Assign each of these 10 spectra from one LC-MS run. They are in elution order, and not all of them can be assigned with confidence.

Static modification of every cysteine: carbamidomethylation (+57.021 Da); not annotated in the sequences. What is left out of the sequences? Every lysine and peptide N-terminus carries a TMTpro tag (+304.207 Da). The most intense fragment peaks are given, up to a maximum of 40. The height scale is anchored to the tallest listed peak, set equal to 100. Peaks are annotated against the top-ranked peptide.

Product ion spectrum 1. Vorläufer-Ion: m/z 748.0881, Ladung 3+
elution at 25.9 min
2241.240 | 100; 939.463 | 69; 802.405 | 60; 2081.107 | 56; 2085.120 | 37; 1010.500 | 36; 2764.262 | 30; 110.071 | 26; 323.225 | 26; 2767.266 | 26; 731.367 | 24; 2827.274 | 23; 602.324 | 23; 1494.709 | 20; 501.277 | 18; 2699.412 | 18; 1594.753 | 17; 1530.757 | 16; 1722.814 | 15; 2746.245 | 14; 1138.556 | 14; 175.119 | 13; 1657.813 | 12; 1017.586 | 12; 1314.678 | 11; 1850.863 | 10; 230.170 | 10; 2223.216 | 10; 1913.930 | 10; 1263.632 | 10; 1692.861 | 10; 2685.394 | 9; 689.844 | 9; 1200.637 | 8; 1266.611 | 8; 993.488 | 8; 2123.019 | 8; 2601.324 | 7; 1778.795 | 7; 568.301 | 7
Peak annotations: b_9 (1692.861) | imm(H) (110.071)
Peptide: KEHEQTDSEVK
Confidence in the match: 0.60
Not ruled out: none close

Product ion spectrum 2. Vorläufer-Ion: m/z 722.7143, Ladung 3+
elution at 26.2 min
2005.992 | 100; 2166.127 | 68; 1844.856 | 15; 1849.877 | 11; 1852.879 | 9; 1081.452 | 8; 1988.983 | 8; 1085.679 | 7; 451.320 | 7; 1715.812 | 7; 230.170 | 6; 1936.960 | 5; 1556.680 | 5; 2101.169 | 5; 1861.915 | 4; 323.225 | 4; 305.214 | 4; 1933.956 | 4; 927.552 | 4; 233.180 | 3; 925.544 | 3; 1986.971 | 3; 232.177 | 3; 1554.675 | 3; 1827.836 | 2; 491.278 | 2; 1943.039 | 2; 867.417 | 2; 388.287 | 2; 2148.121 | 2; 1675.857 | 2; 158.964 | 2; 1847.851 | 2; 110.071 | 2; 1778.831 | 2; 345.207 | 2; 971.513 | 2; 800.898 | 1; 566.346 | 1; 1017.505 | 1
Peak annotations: y_1 (451.320) | y_2 (566.346) | y_4 (1085.679) | y_11 (1675.857) | b_2 (491.278) | b_9 (1081.452) | b_11++ (800.898) | b_12 (1715.812) | precursor (2166.127) | tag ion (305.214)
Peptide: GECGSGGGDSKDK
Confidence in the match: 0.90
Not ruled out: none close

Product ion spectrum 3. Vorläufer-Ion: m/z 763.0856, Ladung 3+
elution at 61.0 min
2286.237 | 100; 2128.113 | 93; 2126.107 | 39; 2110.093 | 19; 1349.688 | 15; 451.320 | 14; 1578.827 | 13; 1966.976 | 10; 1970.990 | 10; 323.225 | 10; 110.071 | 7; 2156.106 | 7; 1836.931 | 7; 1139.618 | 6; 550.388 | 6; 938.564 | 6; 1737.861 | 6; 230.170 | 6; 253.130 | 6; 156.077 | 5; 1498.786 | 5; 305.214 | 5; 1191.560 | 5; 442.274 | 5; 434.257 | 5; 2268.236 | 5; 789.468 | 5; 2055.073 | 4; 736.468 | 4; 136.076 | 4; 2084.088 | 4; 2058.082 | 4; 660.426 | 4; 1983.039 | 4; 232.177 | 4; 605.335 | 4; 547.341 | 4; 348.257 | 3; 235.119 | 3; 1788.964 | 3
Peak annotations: y_1 (451.320) | y_2 (550.388) | y_3 (736.468) | y_5 (938.564) | y_10 (1498.786) | b_1 (434.257) | b_2 (547.341) | b_3 (660.426) | b_4 (789.468) | b_9 (1349.688) | b_12 (1737.861) | b_13 (1836.931) | tag ion (305.214)
Peptide: ELIESSRDDTTWVK
Confidence in the match: 0.99
Not ruled out: none close

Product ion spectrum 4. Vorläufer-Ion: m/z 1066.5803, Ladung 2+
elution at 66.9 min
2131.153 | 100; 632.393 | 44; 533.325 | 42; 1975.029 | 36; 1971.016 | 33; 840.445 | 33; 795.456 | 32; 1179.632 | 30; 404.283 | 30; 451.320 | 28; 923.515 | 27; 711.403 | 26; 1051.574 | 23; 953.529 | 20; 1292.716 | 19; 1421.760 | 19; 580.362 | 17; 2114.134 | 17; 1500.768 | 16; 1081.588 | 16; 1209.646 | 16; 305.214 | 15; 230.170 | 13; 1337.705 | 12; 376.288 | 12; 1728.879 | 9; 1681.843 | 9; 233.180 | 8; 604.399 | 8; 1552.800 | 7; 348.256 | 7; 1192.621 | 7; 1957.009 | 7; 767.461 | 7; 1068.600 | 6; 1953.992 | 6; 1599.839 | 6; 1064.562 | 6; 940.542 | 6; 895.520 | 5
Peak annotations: y_1 (451.320) | y_2 (580.362) | y_3 (711.403) | y_4 (840.445) | y_5 (953.529) | y_6 (1081.588) | y_7 (1209.646) | y_8 (1337.705) | y_9 (1500.768) | y_10 (1599.839) | y_11 (1728.879) | b_1 (404.283) | b_2 (533.325) | b_3 (632.393) | b_4 (795.456) | b_5 (923.515) | b_6 (1051.574) | b_7 (1179.632) | b_8 (1292.716) | b_9 (1421.760) | b_10 (1552.800) | b_11 (1681.843) | y_6-NH3 (1064.562) | y_7-NH3 (1192.621) | a_1 (376.288) | a_3 (604.399) | a_4 (767.461) | a_5 (895.520) | tag ion (305.214)
Peptide: VEVYQQQIEMEK
Confidence in the match: 0.99
Not ruled out: none close

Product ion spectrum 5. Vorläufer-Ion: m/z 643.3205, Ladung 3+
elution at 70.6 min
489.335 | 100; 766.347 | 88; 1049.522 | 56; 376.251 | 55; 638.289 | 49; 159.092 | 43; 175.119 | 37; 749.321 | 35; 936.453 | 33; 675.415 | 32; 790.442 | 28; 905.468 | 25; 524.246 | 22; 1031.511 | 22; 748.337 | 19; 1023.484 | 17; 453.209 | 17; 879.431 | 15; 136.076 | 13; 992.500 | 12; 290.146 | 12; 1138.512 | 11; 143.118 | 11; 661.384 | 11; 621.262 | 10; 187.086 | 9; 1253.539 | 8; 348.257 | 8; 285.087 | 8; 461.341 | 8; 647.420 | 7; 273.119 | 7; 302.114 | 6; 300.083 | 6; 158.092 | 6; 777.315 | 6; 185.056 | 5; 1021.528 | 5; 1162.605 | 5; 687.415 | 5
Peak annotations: y_1 (175.119) | y_2 (290.146) | y_3 (453.209) | y_4 (524.246) | y_5 (638.289) | y_6 (766.347) | y_7 (879.431) | y_8 (936.453) | y_9 (1023.484) | y_10 (1138.512) | y_11 (1253.539) | b_1 (376.251) | b_2 (489.335) | b_3 (675.415) | b_4 (790.442) | b_5 (905.468) | b_6 (992.500) | b_7 (1049.522) | b_8 (1162.605) | y_1-NH3 (158.092) | y_2-NH3 (273.119) | y_5-NH3 (621.262) | y_6-H2O (748.337) | y_6-NH3 (749.321) | b_7-H2O (1031.511) | a_1 (348.257) | a_2 (461.341) | a_3 (647.420) | a_7 (1021.528) | internal-WD (302.114) | imm(Y) (136.076) | imm(W) (159.092)
Peptide: ALWDDSGIQNAYDR
Confidence in the match: 0.99
Not ruled out: none close

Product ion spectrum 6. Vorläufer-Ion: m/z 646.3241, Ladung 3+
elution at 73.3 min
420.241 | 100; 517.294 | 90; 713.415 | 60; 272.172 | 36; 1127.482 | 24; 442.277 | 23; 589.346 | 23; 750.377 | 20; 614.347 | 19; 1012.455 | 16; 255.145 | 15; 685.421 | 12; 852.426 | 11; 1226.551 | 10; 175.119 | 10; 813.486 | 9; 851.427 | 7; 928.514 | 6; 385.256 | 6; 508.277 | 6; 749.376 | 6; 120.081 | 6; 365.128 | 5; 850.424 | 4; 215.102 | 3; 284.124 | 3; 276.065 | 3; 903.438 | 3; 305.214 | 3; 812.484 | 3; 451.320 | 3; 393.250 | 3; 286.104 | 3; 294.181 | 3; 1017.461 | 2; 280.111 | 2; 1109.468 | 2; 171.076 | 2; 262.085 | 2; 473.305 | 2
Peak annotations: y_1 (175.119) | y_2 (272.172) | y_3 (385.256) | y_4 (442.277) | y_5 (589.346) | y_6 (749.376) | y_7 (850.424) | b_1 (420.241) | b_2 (517.294) | b_3 (614.347) | b_4 (713.415) | b_5 (812.484) | y_2-NH3 (255.145) | a_4 (685.421) | internal-VD (215.102) | internal-CT (262.085) | internal-DC (276.065) | internal-PPV (294.181) | internal-CFG (365.128) | internal-PPVV (393.250) | internal-PPVVD (508.277) | imm(F) (120.081) | tag ion (305.214)
Peptide: DPPVVDCTCFGLPR
Confidence in the match: 0.99
Not ruled out: none close

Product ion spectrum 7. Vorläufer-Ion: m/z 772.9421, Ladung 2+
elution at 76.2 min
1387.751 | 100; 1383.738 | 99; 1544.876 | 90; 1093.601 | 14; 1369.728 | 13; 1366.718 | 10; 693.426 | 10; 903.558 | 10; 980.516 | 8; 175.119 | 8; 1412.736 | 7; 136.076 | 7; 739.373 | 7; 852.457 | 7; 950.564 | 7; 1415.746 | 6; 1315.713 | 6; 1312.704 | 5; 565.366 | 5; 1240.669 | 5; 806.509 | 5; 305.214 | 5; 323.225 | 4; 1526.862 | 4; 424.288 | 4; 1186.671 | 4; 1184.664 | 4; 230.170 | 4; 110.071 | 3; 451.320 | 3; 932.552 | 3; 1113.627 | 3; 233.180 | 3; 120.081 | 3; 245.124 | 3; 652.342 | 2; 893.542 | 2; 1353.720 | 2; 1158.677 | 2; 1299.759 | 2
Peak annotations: y_1 (175.119) | y_6 (652.342) | y_7 (739.373) | y_8 (852.457) | y_9 (980.516) | y_10 (1093.601) | b_2 (565.366) | b_3 (693.426) | b_4 (806.509) | b_5 (893.542) | b_6 (950.564) | b_7 (1113.627) | b_8 (1184.664) | y_2-NH3 (245.124) | b_6-H2O (932.552) | a_1 (424.288) | precursor (1544.876) | imm(F) (120.081) | imm(Y) (136.076) | tag ion (305.214)
Peptide: FLQISGYAVSR
Confidence in the match: 0.99
Not ruled out: none close

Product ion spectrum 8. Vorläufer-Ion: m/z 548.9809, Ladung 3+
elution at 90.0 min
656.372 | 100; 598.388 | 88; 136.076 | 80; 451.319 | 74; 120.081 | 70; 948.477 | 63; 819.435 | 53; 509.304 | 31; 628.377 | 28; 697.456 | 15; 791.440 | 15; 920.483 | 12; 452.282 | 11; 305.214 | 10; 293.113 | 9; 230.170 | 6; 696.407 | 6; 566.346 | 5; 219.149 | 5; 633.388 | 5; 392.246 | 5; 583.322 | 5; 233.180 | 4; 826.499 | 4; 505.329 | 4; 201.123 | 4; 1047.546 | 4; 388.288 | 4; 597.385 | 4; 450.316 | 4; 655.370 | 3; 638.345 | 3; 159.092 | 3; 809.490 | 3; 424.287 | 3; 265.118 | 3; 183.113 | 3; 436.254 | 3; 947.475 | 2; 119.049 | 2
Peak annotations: y_1 (451.319) | y_2 (598.388) | y_3 (697.456) | y_4 (826.499) | b_1 (452.282) | b_2 (509.304) | b_3 (656.372) | b_4 (819.435) | b_5 (948.477) | b_6 (1047.546) | a_1 (424.287) | a_3 (628.377) | a_4 (791.440) | a_5 (920.483) | internal-YE-CO (265.118) | internal-YE (293.113) | imm(F) (120.081) | imm(Y) (136.076) | tag ion (305.214)
Peptide: FGFYEVFK
Confidence in the match: 0.99
Not ruled out: none close

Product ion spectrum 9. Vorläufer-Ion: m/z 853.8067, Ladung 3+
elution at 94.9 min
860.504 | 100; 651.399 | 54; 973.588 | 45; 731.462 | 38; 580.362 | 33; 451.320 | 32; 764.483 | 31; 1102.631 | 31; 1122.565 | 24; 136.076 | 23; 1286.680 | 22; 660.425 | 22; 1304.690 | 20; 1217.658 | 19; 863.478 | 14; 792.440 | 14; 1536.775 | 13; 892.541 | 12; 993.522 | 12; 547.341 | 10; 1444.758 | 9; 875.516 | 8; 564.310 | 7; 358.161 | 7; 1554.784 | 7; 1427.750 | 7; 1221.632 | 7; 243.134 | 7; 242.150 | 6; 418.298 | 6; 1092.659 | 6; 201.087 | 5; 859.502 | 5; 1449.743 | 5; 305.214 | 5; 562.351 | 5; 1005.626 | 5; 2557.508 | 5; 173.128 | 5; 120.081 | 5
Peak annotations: y_1 (451.320) | y_2 (580.362) | y_3 (651.399) | y_4 (764.483) | y_5 (892.541) | y_6 (1005.626) | y_7 (1092.659) | b_1 (418.298) | b_2 (547.341) | b_3 (660.425) | b_4 (731.462) | b_5 (860.504) | b_6 (973.588) | b_7 (1102.631) | b_8 (1217.658) | b_9 (1304.690) | b_11 (1554.784) | y_2-H2O (562.351) | y_5-NH3 (875.516) | b_9-H2O (1286.680) | b_10-H2O (1449.743) | b_11-H2O (1536.775) | internal-AE (201.087) | internal-LQ (242.150) | internal-EL (243.134) | internal-LED (358.161) | imm(Y) (136.076) | tag ion (305.214)
Peptide: LELAELEDSYSLQLAEK
Confidence in the match: 0.99
Not ruled out: none close

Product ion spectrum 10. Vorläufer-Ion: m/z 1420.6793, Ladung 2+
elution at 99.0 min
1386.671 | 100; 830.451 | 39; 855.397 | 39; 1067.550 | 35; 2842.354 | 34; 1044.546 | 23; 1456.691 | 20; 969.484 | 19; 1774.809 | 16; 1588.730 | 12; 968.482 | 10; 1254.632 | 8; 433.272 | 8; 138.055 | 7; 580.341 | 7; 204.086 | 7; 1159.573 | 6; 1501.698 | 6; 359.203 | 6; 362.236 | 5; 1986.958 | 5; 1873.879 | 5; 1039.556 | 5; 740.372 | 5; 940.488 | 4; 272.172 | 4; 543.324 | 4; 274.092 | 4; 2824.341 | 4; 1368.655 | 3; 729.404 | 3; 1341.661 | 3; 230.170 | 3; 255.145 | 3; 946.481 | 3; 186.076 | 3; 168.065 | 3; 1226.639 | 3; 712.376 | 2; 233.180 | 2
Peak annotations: y_2 (272.172) | y_3 (359.203) | y_5 (543.324) | y_6 (729.404) | y_7 (830.451) | y_9 (1044.546) | y_10 (1159.573) | b_1 (362.236) | b_2 (433.272) | b_3 (580.341) | b_4 (740.372) | b_5 (855.397) | b_6 (968.482) | b_7 (1067.550) | y_2-NH3 (255.145) | y_6-NH3 (712.376) | a_6 (940.488) | a_7 (1039.556)
Peptide: GAFCDLVWSDPEDVDTWAISPR
Confidence in the match: 0.99
Not ruled out: none close

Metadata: The analysed material came from Rattus norvegicus. Sample conditions: material: hippocampus; time: aged (70 weeks old at start); tmt mix: ethanol gavage and water gavage rats; fraction: 21. Digestion was done with trypsin. These spectra were measured on Q Exactive HF.